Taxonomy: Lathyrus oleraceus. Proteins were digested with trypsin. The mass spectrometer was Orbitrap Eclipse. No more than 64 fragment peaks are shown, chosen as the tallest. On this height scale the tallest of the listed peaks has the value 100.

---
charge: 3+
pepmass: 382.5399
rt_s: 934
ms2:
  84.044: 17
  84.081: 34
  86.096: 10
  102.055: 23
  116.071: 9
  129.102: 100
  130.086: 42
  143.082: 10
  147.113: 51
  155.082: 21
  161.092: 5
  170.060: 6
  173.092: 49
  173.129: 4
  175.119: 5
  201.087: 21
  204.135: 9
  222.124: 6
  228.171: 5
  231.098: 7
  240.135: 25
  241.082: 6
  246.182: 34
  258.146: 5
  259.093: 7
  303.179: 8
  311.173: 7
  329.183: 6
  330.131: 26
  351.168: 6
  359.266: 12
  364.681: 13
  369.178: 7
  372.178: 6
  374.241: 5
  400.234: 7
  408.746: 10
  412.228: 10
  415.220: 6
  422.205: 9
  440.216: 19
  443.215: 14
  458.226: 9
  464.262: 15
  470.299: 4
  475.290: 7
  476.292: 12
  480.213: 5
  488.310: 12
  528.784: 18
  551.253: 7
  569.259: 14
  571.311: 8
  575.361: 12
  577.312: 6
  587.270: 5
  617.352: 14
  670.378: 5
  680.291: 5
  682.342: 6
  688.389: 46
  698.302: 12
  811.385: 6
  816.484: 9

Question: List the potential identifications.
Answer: AEEKAEEIVK, 0.99

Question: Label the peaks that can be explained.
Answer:
ion	m/z
y1	147.113
y2	246.182
y3	359.266
y4	488.310
y5	617.352
y6	688.389
y7	816.484
y7++	408.746
b2	201.087
b3	330.131
b4	458.226
y1-H2O	129.102
y1-NH3	130.086
y2-H2O	228.171
y4-H2O	470.299
y6-H2O	670.378
y7-NH3++	400.234
y8-H2O++	464.262
y9-H2O++	528.784
b4-H2O	440.216
a2	173.092
int EE-CO	231.098
int EK-H2O	240.135
int EE-H2O	241.082
int EK	258.146
int EE	259.093
int EKA-H2O	311.173
int EKA	329.183
int EEI	372.178
int AEEI	443.215
imm(E-H2O)	84.044
imm(K-NH3)	84.081
imm(L/I)	86.096
imm(E)	102.055

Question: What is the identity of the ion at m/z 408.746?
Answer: m/z: 408.746 | Ion: y7++ | Description: the last 7 residues (KAEEIVK), charge 2+

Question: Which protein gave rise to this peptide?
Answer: Synechocystis YCF37 (KIW84_024807, A0A9D5BD31, Pisum sativum), residues 80 to 89.

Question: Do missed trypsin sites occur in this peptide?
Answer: 1 found, after K4.